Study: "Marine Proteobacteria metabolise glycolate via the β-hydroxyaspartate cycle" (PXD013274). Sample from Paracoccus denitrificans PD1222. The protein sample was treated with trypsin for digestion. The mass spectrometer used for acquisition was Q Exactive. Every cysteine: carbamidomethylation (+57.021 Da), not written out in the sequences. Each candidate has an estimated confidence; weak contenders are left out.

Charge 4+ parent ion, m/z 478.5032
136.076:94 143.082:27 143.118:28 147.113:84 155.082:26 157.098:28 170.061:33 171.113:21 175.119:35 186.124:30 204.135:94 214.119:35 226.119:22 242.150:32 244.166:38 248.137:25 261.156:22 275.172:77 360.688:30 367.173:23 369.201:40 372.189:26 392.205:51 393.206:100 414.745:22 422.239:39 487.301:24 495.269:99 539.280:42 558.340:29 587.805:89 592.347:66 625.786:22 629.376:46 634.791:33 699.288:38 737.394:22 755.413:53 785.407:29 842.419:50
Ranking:
1) KTQHLEPGAGHYGIFAGK (99%)
Molecular formula: C87H131N25O24
Intensity explained: 61%
Backbone bonds with an ion: 9 of 17
Organism: Paracoccus denitrificans
Precursor neutral mass: 1909.984 Da
Order taken from the database: K1-H4, L5-E6, G8-H11, G13-I14
Fragment ions:
  147.113 y1 +K
  204.135 y2 +G
  275.172 y3 +A
  422.239 y4 +F
  592.347 y6 +GI
  755.413 y7 +Y
  539.280 y11²⁺
  587.805 y12²⁺ +P
  392.205 y12³⁺
  495.269 b4
  248.137 b4²⁺
  737.394 b6 +LE
  369.201 b6²⁺
  186.124 y2-H2O
  360.688 b6-NH3²⁺
  143.118 int GI-CO
  155.082 int PG
  171.113 int GI
  226.119 int PGA
  367.173 int TQH
  136.076 immonium Y